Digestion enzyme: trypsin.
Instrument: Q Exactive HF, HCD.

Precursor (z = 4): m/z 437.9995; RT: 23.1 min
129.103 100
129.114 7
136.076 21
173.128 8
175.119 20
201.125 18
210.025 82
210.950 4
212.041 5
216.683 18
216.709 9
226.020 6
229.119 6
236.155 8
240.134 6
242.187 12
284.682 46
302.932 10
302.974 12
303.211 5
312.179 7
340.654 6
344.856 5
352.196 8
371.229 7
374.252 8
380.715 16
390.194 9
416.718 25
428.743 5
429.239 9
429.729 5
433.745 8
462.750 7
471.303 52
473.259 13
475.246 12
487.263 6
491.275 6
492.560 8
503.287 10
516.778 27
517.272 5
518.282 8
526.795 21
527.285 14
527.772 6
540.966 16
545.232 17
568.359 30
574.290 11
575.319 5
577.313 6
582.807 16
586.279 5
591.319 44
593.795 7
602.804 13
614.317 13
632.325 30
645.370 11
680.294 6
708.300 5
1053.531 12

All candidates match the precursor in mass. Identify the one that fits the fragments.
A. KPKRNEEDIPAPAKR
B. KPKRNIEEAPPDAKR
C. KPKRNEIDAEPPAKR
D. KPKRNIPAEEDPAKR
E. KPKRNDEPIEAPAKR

C, which is KPKRNEIDAEPPAKR.

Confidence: 99%
Assignments: imm R = 129.114; y1 = 175.119; y4++ = 236.155; y5++ = 284.682; y2 = 303.211; y3 = 374.252; parent-NH3++++ = 433.745; y4 = 471.303; b8++ = 491.275; b9-NH3++ = 518.282; b9++ = 526.795; y14+++ = 540.966; y5 = 568.359; b10-NH3++ = 582.807; b10++ = 591.319